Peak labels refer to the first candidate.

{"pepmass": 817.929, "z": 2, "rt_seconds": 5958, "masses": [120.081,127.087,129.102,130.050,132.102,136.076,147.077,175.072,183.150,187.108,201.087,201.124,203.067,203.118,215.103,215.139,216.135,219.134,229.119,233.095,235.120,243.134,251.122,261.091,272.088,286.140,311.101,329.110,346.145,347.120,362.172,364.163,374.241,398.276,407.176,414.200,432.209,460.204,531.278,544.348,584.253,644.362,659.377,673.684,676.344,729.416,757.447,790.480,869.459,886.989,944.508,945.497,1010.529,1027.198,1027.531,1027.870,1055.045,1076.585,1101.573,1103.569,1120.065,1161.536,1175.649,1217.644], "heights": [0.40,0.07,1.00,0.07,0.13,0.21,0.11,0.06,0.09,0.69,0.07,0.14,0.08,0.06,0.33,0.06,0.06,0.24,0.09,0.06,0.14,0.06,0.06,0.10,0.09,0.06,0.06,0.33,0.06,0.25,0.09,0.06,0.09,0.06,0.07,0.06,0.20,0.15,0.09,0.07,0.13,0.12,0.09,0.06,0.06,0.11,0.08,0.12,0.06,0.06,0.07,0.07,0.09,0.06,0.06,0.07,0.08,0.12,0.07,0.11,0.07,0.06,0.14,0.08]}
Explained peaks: 132.102 (y_1 +L), 219.134 (y_2 +S), 1076.585 (y_10), 1175.649 (y_11 +V), 203.067 (b_2 +DS), 347.120 (b_4 +SG), 460.204 (b_5 +I), 1103.569 (b_11), 201.124 (y_2-18), 272.088 (b_3-18), 329.110 (b_4-18), 175.072 (a_2), 432.209 (a_5)
Likeliest peptide: DSSGIVESSKILAESL (confidence 90%)
Formula: C69H119N17O28 | Theoretical neutral mass: 1633.8410 Da | Explained intensity: 25% | Protein: Coatomer subunit beta' (LOC113504086, A0A7E5WNS7) | Location: 892-907 | Organism: Trichoplusia ni | Observed mass: 1633.843 Da

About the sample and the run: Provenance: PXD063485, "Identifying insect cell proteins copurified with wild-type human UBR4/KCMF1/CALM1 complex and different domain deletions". Source species: Trichoplusia ni. Conditions of this sample: strain: High Five cells; material: purified recombinant human UBR4/KCMF1/CALM1 complex with copurified insect proteins; extract: HisTrap affinity and size-exclusion purification. Enzyme used for proteolysis: Asp-N. Run on Orbitrap Exploris 480, fragmented with HCD.